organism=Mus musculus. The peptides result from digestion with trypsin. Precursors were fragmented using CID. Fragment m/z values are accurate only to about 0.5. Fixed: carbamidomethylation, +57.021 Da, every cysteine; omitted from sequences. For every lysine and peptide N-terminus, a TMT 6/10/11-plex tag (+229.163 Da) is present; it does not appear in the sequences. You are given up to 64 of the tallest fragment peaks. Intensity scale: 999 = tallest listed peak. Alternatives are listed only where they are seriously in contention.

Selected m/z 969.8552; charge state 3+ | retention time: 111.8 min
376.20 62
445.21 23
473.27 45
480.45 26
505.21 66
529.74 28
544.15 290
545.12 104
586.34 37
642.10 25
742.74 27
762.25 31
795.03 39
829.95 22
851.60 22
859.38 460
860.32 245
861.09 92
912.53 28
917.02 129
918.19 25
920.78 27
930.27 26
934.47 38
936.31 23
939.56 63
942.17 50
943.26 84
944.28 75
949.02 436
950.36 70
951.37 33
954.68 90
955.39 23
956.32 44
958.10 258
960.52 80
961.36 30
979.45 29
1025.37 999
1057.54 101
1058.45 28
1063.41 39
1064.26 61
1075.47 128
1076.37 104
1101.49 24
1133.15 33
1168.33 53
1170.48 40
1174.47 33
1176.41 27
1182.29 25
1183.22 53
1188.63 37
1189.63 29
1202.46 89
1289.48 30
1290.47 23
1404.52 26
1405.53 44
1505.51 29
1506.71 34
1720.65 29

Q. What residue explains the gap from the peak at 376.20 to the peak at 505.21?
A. Here the gap is 129.01, a match for glutamate (E) with its residue mass of 129.04.

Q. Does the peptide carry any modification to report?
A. No, none to report.

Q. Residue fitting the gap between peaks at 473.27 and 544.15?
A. Spacing 70.88 -> alanine (A), residue mass 71.04.

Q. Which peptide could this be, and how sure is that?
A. GWAPPGPSPSSGALDLLDTPSGLEK
Confidence: 99%
Next best: none close

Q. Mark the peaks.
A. y1 (376.20), y2 (505.21), y5 (762.25), y6 (859.38), y7 (960.52), y8 (1075.47), y9 (1188.63), b2 (473.27), b3 (544.15), b8 (979.45), b17^2 (917.02), b19^2 (1025.37), b23^2 (1202.46), y9-H2O (1170.48), a2 (445.21), y19^2 or y8-H2O (1057.54), b3 isotope (545.12), y9 isotope (1189.63)

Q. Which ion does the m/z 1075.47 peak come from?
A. m/z 1075.47 corresponds to y8, i.e. the last 8 residues (DTPSGLEK), charge 1+.